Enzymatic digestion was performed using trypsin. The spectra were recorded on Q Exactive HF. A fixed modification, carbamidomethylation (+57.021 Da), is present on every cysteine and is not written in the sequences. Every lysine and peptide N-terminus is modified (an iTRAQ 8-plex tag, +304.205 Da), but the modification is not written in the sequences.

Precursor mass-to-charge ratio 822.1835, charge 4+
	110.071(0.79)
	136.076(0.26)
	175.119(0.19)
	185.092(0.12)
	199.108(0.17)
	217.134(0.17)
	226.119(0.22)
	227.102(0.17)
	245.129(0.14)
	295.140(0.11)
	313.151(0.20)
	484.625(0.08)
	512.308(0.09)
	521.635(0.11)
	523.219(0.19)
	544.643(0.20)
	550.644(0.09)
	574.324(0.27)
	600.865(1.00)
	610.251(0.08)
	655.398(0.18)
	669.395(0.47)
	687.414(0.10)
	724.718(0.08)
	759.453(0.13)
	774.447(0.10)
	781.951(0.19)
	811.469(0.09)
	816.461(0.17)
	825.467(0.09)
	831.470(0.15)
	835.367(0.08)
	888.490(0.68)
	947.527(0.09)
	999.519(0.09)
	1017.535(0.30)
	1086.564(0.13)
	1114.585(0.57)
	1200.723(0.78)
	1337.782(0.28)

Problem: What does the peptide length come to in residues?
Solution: 27 amino acid residues.

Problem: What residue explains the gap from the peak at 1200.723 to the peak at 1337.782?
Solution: For a gap of 137.059, the match is histidine (H), with residue mass 137.059.

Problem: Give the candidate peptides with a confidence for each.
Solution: IRPLTSLDHPQSPFYDPEGGSITQVAR
Estimated confidence: 0.99
Lower-ranked matches: none found

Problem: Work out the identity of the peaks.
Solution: 175.119 is y1; 574.324 is y5; 687.414 is y6; 774.447 is y7; 831.470 is y8; 888.490 is y9; 1017.535 is y10; 1114.585 is y11; 1200.723 is b8; 600.865 is b8(2+); 1337.782 is b9; 669.395 is b9(2+); 781.951 is b11(2+); 521.635 is b11(3+); 825.467 is b12(2+); 550.644 is b12(3+); 947.527 is b14(2+); 1086.564 is b16(2+); 724.718 is b16(3+); 999.519 is y10-H2O; 816.461 is b12-H2O(2+); 185.092 is internal SP; 199.108 is internal PE-CO; 217.134 is internal PF-CO; 226.119 is internal PQ; 227.102 is internal PE; 245.129 is internal PF; 295.140 is internal PQS-H2O; 313.151 is internal PQS; 512.308 is internal PLTSL; 523.219 is internal PFYD; 110.071 is imm H; 136.076 is imm Y

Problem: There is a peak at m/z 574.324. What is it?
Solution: Identity of m/z 574.324: y5 - the last 5 residues (TQVAR), charge 1+.

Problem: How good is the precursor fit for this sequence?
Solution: The calculated m/z is 822.1847, so the error is -1.4 ppm.

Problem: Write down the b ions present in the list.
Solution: b8, b9, b11, b12, b14 and b16.